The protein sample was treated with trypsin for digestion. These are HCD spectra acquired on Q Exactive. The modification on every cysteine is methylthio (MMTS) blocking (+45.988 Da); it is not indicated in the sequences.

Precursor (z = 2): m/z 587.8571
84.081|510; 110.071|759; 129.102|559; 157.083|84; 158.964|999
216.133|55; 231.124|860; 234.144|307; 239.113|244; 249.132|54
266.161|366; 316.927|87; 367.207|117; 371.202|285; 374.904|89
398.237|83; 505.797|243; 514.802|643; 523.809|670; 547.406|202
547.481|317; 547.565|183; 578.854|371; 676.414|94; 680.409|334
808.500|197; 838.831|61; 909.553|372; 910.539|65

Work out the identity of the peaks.
y2 +SK: 234.144
y3 +H: 371.202
y6 +PVI: 680.409
y7 +K: 808.500
y8 +T: 909.553
y9++ +H: 523.809
b2 +KH: 266.161
b3 +T: 367.207
b9++: 514.802
y1-H2O: 129.102
y2-H2O: 216.133
b2-NH3: 249.132
b9-H2O++: 505.797
p-H2O++: 578.854
int HT: 239.113
imm. K-NH3: 84.081
imm. H: 110.071

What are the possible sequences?
KHTKPVIHSK - secure

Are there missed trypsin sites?
Yes, 1; the enzyme did not cut after K1.

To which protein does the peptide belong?
PHD finger protein 3 (PHF3, Q92576), residues 489 to 498.

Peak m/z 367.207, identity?
m/z 367.207 is identified as b3, representing the first 3 residues (KHT), charge 1+.